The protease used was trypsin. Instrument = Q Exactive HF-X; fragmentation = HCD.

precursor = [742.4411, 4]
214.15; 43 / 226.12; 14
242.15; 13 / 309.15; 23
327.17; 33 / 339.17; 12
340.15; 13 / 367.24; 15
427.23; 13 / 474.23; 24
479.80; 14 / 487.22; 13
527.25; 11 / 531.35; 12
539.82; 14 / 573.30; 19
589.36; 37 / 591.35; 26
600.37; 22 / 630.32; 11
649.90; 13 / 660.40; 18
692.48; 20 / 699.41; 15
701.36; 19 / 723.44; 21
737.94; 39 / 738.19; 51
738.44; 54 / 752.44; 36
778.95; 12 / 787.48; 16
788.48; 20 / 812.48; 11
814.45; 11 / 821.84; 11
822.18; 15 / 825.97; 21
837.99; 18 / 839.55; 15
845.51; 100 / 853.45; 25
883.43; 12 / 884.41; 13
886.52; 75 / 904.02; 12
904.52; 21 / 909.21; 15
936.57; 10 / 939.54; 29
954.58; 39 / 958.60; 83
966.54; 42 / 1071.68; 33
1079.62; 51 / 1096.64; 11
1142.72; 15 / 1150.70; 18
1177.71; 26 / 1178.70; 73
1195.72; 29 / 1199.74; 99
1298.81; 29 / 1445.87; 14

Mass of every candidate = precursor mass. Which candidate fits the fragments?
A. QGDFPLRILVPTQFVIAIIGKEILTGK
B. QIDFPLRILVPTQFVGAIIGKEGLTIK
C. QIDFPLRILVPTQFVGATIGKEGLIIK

Option: B; peptide: QIDFPLRILVPTQFVGAIIGKEGLTIK.

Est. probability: 99%
Identified fragments:
ion	m/z
y5	531.35
y6 +E	660.40
y7 +K	788.48
y8 +G	845.51
y9 +I	958.60
y9(2+)	479.80
y10 +I	1071.68
y11 +A	1142.72
y12 +G	1199.74
y12(2+)	600.37
y13 +V	1298.81
y13(2+)	649.90
y14 +F	1445.87
y14(2+)	723.44
y15(2+) +Q	787.48
y16(2+) +T	837.99
y17(2+) +P	886.52
y17(3+)	591.35
y23(3+)	821.84
y25(3+) +DF	909.21
b2 +QI	242.15
b9	1096.64
b10 +V	1195.72
y15-NH3(2+)	778.95
b3-H2O	339.17
b3-NH3	340.15
b4-NH3	487.22
b7-NH3	853.45
b7-NH3(2+)	427.23
b8-NH3	966.54
b9-NH3	1079.62
b9-H2O(2+)	539.82
b10-H2O	1177.71
b10-NH3	1178.70
b10-H2O(2+)	589.36
b13-H2O(2+)	752.44
b14-H2O(2+)	825.97
b16-H2O(2+)	904.02
b16-NH3(2+)	904.52
b17-H2O(2+)	939.54
a2	214.15
precursor-H2O(4+)	737.94
precursor-NH3(4+)	738.19
PTQ-H2O internal	309.15
PTQ internal	327.17
PLR internal	367.24
PTQF internal	474.23
PTQFV internal	573.30
PTQFVG internal	630.32
PLRILV internal	692.48
precursor-NH3(4+) iso1	738.44